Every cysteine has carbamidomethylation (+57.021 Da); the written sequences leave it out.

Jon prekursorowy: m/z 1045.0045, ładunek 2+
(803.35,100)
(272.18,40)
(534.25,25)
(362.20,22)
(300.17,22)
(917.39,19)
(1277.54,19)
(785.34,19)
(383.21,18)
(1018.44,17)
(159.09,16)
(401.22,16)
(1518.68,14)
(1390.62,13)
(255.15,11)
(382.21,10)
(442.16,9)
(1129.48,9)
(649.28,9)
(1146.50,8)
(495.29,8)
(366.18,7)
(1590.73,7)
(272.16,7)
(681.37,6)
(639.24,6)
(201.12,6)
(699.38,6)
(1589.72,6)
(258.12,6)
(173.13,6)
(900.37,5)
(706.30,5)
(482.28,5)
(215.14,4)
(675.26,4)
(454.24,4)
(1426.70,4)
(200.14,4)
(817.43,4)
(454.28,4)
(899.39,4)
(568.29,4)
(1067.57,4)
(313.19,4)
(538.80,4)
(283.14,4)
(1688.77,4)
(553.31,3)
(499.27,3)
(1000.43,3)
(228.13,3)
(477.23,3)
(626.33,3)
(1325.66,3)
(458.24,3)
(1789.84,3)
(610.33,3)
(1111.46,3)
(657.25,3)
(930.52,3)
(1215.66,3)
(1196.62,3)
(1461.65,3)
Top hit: WITVAGALMQTNPGDGDGGTK
Conf.: 99%
Runners-up: nothing close
Modified residues: none | Elemental formula: C89H141N25O31S | Calculated mass: 2087.9946 Da | Mass error: -0.1 ppm | Cleavages seen: 16 of 20 | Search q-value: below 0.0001 | Species: Flavobacterium johnsoniae | Measured neutral mass: 2087.994 Da
Labelled peaks: 362.20 -> y(4), 477.23 -> y(5) +D, 534.25 -> y(6) +G, 649.28 -> y(7) +D, 706.30 -> y(8) +G, 803.35 -> y(9) +P, 917.39 -> y(10) +N, 1018.44 -> y(11) +T, 1146.50 -> y(12) +Q, 1277.54 -> y(13) +M, 1390.62 -> y(14) +L, 1461.65 -> y(15) +A, 1518.68 -> y(16) +G, 1589.72 -> y(17) +A, 1688.77 -> y(18) +V, 1789.84 -> y(19) +T, 300.17 -> b(2) +WI, 401.22 -> b(3) +T, 699.38 -> b(7), 785.34 -> y(9)-H2O, 900.37 -> y(10)-NH3, 1000.43 -> y(11)-H2O, 1129.48 -> y(12)-NH3, 383.21 -> b(3)-H2O, 482.28 -> b(4)-H2O, 553.31 -> b(5)-H2O, 610.33 -> b(6)-H2O, 681.37 -> b(7)-H2O, 272.18 -> a(2), 173.13 -> TV-CO internal, 201.12 -> TV internal, 215.14 -> IT internal, 228.13 -> VAG internal, 272.16 -> TVA internal, 313.19 -> AGAL internal, 442.16 -> PGDGD internal, 159.09 -> imm W, 1590.73 -> y(17) iso1

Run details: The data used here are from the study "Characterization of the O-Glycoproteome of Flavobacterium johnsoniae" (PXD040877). The sample material stems from Flavobacterium johnsoniae UW101. Sample conditions: strain: UW101; extract: SDS-PAGE gel bands, trypsin digest. The enzyme used for digestion was trypsin. The instrument used was Orbitrap Fusion Lumos.